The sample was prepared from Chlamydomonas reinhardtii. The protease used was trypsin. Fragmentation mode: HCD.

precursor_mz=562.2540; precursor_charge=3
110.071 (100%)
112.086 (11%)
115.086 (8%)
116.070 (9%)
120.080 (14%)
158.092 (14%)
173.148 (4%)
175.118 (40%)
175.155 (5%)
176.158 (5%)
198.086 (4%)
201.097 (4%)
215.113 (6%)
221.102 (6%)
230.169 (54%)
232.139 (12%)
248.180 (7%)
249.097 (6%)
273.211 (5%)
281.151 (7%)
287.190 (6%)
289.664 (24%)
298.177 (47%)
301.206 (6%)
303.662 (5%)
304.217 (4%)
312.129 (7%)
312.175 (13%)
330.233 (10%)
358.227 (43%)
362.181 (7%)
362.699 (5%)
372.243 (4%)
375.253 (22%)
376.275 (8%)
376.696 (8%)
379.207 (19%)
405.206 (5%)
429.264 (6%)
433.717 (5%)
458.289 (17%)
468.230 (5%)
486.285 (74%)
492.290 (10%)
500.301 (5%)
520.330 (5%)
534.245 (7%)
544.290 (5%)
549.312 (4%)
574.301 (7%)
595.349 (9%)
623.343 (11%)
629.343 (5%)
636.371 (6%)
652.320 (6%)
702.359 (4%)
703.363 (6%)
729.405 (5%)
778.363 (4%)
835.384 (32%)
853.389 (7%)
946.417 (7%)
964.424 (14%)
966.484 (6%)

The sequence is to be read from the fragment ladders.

A neutral mass of 1683.740 Da follows from the precursor at m/z 562.2540 with charge 3+.

y ladder, read from the C-terminal end, beginning with water plus a proton (19.018):
y1 175.118: +156.100 = R
y2 232.139: +57.021 = G
y3 379.207: +147.068 = F
y4 492.290: +113.083 = L/I
y5 652.320: +160.030 = C(+57.02)
Difference between MH+ and the last y ion: 1032.43 = residues left unassigned

b series from the N-terminal end, starting value H+ (1.007):
b1 358.227: +357.220 = Q with the terminal +229.16
b2 486.285: +128.058 = Q
b3 623.343: +137.058 = H

Across the two ladders, b 623.343 to the complement of y 652.320: 410.09 = residues left unassigned

Sequence with mass gaps: (+229.16)-QQH[410.09 Da]C(+57.02)LFGR. I and L are not distinguished.

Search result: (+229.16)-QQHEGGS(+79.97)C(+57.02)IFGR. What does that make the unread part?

The gap of 410.09 is EGGS(+79.97), calculated 410.084.
Peptide mass: 1683.739 Da (calculated).

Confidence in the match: confident, 99%
Peaks accounted for:
imm. H: 110.071
b2: 486.285
cleaved tag: 230.169
b1: 358.227
y1: 175.118
y8-H3PO4: 835.384
y3: 379.207
a2: 458.289
y1-NH3: 158.092
y9-H3PO4: 964.424
imm. F: 120.080
b3++: 312.175
y2: 232.139
b3: 623.343
imm. R-NH3: 112.086
y4: 492.290
a1: 330.233
a3: 595.349
b4++: 376.696
y3-NH3: 362.181
y5: 652.320
y2-NH3: 215.113
b5++: 405.206
b3-NH3++: 303.662
b7-H3PO4++: 468.230
b6++: 433.717
y7-H3PO4: 778.363